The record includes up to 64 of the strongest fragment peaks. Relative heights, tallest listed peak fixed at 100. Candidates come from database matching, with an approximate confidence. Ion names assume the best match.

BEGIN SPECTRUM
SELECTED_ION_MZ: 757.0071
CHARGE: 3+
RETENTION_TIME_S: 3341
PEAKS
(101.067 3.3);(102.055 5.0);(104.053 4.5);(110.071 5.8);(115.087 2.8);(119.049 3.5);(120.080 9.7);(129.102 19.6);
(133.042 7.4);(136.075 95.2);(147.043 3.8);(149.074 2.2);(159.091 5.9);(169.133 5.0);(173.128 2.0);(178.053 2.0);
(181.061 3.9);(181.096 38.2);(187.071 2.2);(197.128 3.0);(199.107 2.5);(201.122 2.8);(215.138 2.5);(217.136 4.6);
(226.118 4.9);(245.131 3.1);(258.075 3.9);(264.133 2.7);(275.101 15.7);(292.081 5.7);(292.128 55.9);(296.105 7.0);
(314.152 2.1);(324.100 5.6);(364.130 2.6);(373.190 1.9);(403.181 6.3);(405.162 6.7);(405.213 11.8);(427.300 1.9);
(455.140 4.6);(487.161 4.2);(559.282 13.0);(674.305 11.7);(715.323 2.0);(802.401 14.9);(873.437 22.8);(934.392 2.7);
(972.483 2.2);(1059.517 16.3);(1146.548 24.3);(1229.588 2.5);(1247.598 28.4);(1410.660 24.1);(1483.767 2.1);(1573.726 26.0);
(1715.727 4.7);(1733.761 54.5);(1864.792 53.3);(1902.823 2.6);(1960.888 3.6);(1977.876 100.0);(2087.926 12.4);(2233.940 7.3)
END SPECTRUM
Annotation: y4 = 403.181 | y5 = 559.282 | y6 = 674.305 | y7 = 802.401 | y8 = 873.437 | y9 = 1059.517 | y10 = 1146.548 | y11 = 1247.598 | y12 = 1410.660 | y13 = 1573.726 | y14 = 1733.761 | y15 = 1864.792 | y16 = 1977.876 | b2 = 292.128 | b3 = 405.213 | y2-H2O = 187.071 | y11-H2O = 1229.588 | y14-H2O = 1715.727 | y17-H2O = 2087.926 | b2-NH3 = 275.101 | a2 = 264.133 | internal-PT-H2O = 181.096 | internal-PT = 199.107 | internal-LM-CO = 217.136 | internal-LM = 245.131 | internal-C[Carbamidomethyl]Y-CO = 296.105 | internal-C[Carbamidomethyl]Y = 324.100 | internal-QLM = 373.190 | internal-LMC[Carbamidomethyl] = 405.162 | internal-MC[Carbamidomethyl]Y = 455.140 | internal-C[Carbamidomethyl]YY = 487.161 | imm. E = 102.055 | imm. M = 104.053 | imm. C(cam) = 133.042 | imm. Y = 136.075 | imm. W = 159.091
Peptide matches:
1. YQLMC[Carbamidomethyl]YYTSWAKDRPTEG	99%
Chemical formula: C101H145N25O31S2 | Calculated monoisotopic mass: 2267.9980 Da | Precursor mass error: +0.7 ppm | Explained intensity: 86% | Cleavages seen: 13 of 17 | Protein: Chitinase-like protein 4 (Chil4, Q91Z98) | Organism: Mus musculus | Observed mass: 2267.999 Da

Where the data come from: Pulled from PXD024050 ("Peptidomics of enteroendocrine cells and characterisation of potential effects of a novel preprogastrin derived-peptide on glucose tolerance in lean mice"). Sample organism: Mus musculus. Measurement was carried out with no protease digestion. The measurements were made on Q Exactive.